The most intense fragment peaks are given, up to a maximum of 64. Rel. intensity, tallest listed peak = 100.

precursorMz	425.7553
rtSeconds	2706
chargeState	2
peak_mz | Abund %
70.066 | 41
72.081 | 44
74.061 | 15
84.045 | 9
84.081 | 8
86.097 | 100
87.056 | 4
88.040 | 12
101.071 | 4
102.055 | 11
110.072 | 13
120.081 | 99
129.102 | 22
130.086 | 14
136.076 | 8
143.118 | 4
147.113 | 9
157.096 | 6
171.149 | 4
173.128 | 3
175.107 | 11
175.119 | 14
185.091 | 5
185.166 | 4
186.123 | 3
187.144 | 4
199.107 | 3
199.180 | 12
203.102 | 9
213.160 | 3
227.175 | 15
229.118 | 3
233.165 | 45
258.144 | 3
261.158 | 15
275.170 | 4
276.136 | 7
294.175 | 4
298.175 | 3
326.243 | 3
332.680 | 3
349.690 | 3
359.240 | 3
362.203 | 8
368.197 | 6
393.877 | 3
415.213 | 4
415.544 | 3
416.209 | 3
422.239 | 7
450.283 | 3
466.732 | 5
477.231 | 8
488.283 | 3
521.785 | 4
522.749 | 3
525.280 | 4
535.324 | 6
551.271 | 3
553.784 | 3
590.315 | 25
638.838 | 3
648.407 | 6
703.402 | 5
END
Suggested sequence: TTLLFQK (high, 99%)
Modified residues: none | Chemical formula: C40H67N9O11 | Monoisotopic mass: 849.4960 Da | Matched intensity: 59% | Backbone bonds with an ion: 5 of 6 | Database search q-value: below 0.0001 | Protein's organism: Homo sapiens | Neutral mass: 849.496 Da | Order not fixed by the main ion series: none
Explained peaks:
86.097	Imm-L/I
120.081	Imm-F
233.165	internal LF-CO
129.102	y1-H2O
261.158	internal LF
227.175	internal LL
74.061	a1
130.086	y1-NH3
199.180	internal LL-CO
175.107	a2
84.045	Imm-Q-NH3
147.113	y1
203.102	b2
84.081	Imm-K-NH3
276.136	internal FQ
422.239	y3
648.407	y5
535.324	y4
185.091	b2-H2O
101.071	Imm-Q
275.170	y2
258.144	y2-NH3
298.175	b3-H2O

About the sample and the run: The sample analysed here came from Homo sapiens. Experimental condition: strain: HEK293; material: cell lysate; extract: GFP-Trap affinity pull-down. Cleavage enzyme: trypsin. Recorded with HCD fragmentation (instrument: Q Exactive HF-X).